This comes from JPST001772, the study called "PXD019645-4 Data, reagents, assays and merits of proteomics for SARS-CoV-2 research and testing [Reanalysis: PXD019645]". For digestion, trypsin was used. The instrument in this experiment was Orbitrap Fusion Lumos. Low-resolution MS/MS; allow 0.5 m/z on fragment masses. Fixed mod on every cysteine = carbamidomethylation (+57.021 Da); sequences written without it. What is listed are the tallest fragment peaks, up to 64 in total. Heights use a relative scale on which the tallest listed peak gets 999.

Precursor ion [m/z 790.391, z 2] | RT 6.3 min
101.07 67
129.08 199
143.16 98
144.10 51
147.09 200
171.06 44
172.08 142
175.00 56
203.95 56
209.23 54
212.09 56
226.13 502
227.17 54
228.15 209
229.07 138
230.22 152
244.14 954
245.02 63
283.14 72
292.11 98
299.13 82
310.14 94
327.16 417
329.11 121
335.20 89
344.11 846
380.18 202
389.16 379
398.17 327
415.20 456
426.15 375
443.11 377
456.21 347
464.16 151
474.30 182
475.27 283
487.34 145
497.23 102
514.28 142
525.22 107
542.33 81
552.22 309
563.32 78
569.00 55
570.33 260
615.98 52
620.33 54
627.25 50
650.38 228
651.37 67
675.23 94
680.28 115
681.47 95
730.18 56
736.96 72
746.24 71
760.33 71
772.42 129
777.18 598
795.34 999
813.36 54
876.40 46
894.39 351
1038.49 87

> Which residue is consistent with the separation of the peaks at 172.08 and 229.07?
Subtraction gives 56.99, which matches the residue mass of glycine (G) (57.02).

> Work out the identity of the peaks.
147.09 (y1) | 244.14 (y2) | 487.34 (y4) | 650.38 (y5) | 813.36 (y6) | 1038.49 (y8) | 172.08 (b2) | 229.07 (b3) | 344.11 (b4) | 443.11 (b5) | 542.33 (b6) | 129.08 (y1-H2O) | 226.13 (y2-H2O) | 795.34 (y6-H2O) | 212.09 (b3-NH3) | 327.16 (b4-NH3) | 426.15 (b5-NH3) | 525.22 (b6-NH3) | 415.20 (a5) | 514.28 (a6) | 651.37 (y5 isotope)

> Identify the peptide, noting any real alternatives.
NGGDVVPQYYKDPK [firm]

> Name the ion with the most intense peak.
m/z 795.34 is identified as y6-H2O, representing the last 6 residues (YYKDPK), charge 1+ after loss of water.

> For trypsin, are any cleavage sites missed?
No cut occurred after K11, so the count is 1.

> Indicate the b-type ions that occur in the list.
b2, b3, b4, b5 and b6.